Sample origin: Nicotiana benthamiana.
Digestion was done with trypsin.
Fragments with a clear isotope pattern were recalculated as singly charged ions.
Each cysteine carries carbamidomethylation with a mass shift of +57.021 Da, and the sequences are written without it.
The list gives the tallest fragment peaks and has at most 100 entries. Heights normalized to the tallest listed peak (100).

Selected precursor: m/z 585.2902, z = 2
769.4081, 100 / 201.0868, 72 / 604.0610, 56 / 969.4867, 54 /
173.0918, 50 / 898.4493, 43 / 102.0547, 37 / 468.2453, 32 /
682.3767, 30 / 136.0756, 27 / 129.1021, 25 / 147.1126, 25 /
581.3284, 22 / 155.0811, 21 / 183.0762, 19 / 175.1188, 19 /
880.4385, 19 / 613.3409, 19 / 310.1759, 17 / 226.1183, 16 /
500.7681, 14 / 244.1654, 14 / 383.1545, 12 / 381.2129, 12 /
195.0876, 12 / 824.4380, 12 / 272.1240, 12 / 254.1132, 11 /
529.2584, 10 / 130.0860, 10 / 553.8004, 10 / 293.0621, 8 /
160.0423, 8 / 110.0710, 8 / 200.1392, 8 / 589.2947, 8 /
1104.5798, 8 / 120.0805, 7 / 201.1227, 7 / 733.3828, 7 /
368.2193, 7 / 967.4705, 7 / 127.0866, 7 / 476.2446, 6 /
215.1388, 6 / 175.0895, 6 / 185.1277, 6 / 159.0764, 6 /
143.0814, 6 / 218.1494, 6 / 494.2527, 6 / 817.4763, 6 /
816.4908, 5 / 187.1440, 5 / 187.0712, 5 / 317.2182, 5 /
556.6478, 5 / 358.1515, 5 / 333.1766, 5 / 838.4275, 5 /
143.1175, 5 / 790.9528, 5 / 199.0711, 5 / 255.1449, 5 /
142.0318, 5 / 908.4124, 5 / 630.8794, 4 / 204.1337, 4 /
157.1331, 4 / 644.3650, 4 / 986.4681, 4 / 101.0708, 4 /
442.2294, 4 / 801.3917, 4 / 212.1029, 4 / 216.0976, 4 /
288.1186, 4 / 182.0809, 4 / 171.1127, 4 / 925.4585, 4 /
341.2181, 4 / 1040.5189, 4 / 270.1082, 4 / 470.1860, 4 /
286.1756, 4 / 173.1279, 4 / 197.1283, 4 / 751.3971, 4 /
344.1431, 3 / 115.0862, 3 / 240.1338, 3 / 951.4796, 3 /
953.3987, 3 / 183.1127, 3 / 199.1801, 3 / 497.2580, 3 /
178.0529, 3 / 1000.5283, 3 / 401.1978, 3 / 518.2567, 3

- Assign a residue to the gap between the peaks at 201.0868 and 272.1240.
  The gap is 71.0372, which matches alanine (A), residue mass 71.0371.

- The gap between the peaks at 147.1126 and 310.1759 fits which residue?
  Difference 163.0633, in line with tyrosine (Y) (residue mass 163.0633).

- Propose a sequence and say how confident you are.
  EAAESTLSAYK
ID confidence: 99%

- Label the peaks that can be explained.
  * 102.0547 = a1
* 115.0862 = int(AA-CO)
* 129.1021 = y1-H2O
* 130.0860 = y1-NH3
* 136.0756 = immonium Y
* 143.0814 = int(AA)
* 147.1126 = y1
* 159.0764 = int(SA)
* 173.0918 = a2
* 173.1279 = int(LS-CO)
* 183.0762 = b2-H2O
* 183.1127 = int(LS-H2O)
* 187.1440 = int(TL-CO)
* 197.1283 = int(TL-H2O)
* 201.0868 = b2
* 201.1227 = int(LS)
* 215.1388 = int(TL)
* 254.1132 = b3-H2O
* 270.1082 = int(AES-H2O)
* 272.1240 = b3
* 288.1186 = int(AES)
* 310.1759 = y2
* 333.1766 = y6-NH3²⁺
* 381.2129 = y3
* 383.1545 = b4-H2O
* 468.2453 = y4
* 470.1860 = b5-H2O
* 476.2446 = y9-H2O²⁺
* 581.3284 = y5
* 682.3767 = y6
* 751.3971 = y7-H2O
* 769.4081 = y7
* 880.4385 = y8-H2O
* 898.4493 = y8
* 951.4796 = y9-H2O
* 969.4867 = y9
* 1040.5189 = y10

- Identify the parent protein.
  14-3-3-like protein B (O49995, Nicotiana tabacum), residues 145 to 155 (not unique: other genes encoding it, 1).

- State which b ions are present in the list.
  b2 and b3.

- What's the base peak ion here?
  That peak, m/z 769.4081, is y7: the last 7 residues (STLSAYK), charge 1+.

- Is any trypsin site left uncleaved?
  Zero.